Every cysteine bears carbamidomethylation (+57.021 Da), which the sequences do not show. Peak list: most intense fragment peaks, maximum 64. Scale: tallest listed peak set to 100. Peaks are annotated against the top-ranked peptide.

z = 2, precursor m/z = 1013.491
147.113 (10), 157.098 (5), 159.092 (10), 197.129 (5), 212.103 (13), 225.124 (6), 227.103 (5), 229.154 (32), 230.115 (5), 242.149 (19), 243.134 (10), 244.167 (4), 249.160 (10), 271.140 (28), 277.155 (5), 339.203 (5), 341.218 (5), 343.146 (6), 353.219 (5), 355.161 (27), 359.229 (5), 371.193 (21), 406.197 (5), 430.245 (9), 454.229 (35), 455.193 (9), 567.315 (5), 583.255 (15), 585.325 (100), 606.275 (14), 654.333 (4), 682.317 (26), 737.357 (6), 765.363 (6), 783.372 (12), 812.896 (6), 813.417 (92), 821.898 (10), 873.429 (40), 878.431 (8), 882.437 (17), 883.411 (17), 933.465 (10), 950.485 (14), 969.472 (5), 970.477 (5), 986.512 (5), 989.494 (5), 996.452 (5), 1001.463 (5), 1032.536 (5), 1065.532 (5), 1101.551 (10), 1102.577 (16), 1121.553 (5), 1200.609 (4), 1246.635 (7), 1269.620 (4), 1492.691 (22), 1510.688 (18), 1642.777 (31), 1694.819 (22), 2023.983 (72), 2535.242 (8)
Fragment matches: {"y1 +K": 147.113, "y5": 606.275, "y8 +PAV": 873.429, "y9 +L": 986.512, "y10 +D": 1101.551, "y11 +V": 1200.609, "y15": 1642.777, "y15++": 821.898, "y16++ +L": 878.431, "b2 +GV": 157.098, "b3 +N": 271.140, "y15-H2O++": 812.896}
Proposed peptide: GVNLPNCAVDLPAVSEQDK
Conf.: 0.90
Mods: only the fixed ones | Calculated monoisotopic mass: 2024.9837 Da | Backbone bonds with an ion: 9 of 18 | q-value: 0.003 | Order not shown by the fragments: G1-V2, P5-A8, P12-V14, S15-D18

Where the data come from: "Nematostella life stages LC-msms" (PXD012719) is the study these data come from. Sample from Nematostella vectensis. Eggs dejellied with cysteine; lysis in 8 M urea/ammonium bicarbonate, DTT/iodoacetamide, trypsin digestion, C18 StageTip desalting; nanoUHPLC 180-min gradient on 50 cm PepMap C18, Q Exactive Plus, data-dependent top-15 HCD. Enzyme used for proteolysis: trypsin. Peaks come from MaxQuant's processed lists, in which most multiply charged fragments are given as 1+.